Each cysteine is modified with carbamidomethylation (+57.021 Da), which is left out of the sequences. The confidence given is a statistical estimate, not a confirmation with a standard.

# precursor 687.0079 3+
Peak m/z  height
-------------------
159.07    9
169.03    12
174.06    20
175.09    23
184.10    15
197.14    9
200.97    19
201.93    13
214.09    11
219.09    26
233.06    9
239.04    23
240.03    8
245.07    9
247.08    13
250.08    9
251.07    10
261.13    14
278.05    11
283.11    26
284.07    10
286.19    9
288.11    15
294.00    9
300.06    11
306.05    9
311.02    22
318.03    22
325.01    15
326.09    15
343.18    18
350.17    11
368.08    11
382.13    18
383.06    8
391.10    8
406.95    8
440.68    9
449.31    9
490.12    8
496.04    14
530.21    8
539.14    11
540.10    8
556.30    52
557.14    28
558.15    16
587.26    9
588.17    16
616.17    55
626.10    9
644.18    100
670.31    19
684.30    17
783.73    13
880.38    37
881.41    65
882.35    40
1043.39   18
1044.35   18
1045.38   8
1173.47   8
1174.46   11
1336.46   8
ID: M[+15.9949]YAEVNYEYPVKPGVQR (confidence 99%)
Monoisotopic mass: 2057.9881 Da
Precursor mass error: +6.7 ppm
Cleavages seen: 8 of 16
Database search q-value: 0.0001
Observed mass: 2058.002 Da
Fragment annotation: 175.09 (y1), 556.30 (y5), 684.30 (y6), 880.38 (y8), 440.68 (y8^2), 1043.39 (y9), 587.26 (y10^2), 311.02 (b2), 382.13 (b3), 283.11 (a2)

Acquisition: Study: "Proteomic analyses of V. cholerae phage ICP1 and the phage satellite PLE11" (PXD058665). Organisms in this study: Vibrio cholerae O1 biovar El Tor str. N16961 and Vibrio phage ICP1_2006_E. The digestion used trypsin. Note that the data were acquired on Orbitrap Fusion Lumos with HCD fragmentation. Fragment tolerance: 0.5 m/z.